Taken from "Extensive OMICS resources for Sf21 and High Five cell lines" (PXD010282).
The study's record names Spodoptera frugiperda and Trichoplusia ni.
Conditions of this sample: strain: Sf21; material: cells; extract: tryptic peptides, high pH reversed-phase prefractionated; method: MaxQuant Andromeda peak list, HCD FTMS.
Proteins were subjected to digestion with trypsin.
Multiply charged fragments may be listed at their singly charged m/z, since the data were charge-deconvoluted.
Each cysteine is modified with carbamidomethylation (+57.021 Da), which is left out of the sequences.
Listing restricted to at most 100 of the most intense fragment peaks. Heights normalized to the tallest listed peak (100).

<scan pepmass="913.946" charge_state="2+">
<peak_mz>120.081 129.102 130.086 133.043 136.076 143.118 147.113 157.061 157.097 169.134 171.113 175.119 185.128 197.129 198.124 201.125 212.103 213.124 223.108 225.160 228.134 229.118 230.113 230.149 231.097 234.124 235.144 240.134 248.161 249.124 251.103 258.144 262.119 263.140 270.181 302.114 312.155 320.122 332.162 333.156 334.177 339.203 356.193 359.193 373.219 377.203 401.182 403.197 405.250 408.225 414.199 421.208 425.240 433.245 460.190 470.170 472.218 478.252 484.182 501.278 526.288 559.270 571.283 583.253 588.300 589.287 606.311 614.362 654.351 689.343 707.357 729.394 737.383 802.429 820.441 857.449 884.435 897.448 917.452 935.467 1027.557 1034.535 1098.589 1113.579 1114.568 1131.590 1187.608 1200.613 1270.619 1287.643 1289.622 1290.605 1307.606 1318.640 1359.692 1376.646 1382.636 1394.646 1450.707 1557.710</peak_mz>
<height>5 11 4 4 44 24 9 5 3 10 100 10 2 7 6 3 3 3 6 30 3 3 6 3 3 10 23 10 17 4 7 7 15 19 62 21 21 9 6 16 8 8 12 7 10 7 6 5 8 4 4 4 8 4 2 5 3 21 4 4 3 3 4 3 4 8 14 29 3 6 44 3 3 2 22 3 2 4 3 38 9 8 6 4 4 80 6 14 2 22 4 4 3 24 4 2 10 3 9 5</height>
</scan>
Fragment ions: none made
Ranked matches: unknown
Precursor neutral mass: 1825.877 Da